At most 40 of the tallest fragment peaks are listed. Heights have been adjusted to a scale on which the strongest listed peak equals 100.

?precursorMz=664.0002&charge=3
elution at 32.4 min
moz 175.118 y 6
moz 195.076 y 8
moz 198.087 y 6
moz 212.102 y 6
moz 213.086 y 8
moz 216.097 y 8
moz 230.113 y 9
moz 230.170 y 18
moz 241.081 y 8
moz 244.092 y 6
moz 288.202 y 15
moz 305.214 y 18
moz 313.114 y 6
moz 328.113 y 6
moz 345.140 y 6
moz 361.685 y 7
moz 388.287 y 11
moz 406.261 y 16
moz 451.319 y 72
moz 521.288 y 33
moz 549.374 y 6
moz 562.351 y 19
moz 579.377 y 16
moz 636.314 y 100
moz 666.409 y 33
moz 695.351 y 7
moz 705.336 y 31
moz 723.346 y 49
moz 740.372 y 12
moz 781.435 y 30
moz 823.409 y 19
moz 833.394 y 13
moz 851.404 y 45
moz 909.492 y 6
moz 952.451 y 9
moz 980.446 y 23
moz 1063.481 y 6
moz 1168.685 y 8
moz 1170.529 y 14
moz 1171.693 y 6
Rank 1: [+304.2071]-TDDSQETQDSQK[+304.2071] [almost certain, 99%]
Molecular formula: C68[13C]14H134N18[15N]4O34 | Mass error: +0.2 ppm | Backbone bonds with an ion: 11 of 11 | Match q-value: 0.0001 | Taxon: Mus musculus | Neutral mass: 1988.979 Da
Peak annotations:
- int. SQ-H2O, 198.09
- int. TQ-H2O, 212.10
- int. SQ, 216.10
- int. TQ, 230.11
- int. QD, 244.09
- intact tag, 305.21
- int. SQE, 345.14
- b1, 406.26
- y1, 451.32
- b2, 521.29
- y2-NH3, 562.35
- y2, 579.38
- b3, 636.31
- y3, 666.41
- a4, 695.35
- b4-H2O, 705.34
- b4, 723.35
- y4, 781.44
- a5, 823.41
- b5-H2O, 833.39
- b5, 851.40
- y5, 909.49
- a6, 952.45
- b6, 980.45
- b7-H2O, 1063.48

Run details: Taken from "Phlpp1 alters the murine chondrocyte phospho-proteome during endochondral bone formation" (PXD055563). In terms of species, the sample is from Mus musculus. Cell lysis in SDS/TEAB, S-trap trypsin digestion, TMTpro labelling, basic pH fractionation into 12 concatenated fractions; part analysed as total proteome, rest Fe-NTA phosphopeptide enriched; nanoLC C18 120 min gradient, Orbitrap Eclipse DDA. Sample conditions: material: chondrocytes; extract: total protein (unenriched); fraction: 10. The protease used was trypsin.